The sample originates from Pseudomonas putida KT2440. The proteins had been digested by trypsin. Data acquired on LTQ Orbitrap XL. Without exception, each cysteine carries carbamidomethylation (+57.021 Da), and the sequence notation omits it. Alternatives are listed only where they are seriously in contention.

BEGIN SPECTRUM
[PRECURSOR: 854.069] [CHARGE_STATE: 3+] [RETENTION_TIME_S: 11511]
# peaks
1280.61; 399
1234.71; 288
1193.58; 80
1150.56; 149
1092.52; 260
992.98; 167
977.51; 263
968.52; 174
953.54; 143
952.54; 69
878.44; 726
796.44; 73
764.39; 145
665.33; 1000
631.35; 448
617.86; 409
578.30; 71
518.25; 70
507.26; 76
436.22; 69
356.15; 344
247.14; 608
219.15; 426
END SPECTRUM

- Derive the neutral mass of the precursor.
  2559.185 Da, calculated as (m/z − 1.00728) × 3.

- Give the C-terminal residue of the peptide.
  Lysine, i.e. K.

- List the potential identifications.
  #1 VFLEAAPEEMYSTDVNVSAAAMSK, probability 0.99

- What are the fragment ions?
  219.15 -> a2, 247.14 -> b2, 356.15 -> PEE internal, 436.22 -> y4, 507.26 -> y5, 578.30 -> y6, 631.35 -> b6, 665.33 -> y7, 764.39 -> y8, 878.44 -> y9, 977.51 -> y10, 1092.52 -> y11, 1193.58 -> y12, 1280.61 -> y13

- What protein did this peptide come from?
  Lipid A biosynthesis lauroyl acyltransferase (PP_0063, Q88RR6), residues 241 to 264.

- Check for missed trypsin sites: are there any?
  It has none.

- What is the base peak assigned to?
  m/z 665.33 is assigned as y7, that is, the last 7 residues (SAAAMSK), charge 1+.

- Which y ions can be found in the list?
  y4, y5, y6, y7, y8, y9, y10, y11, y12 and y13.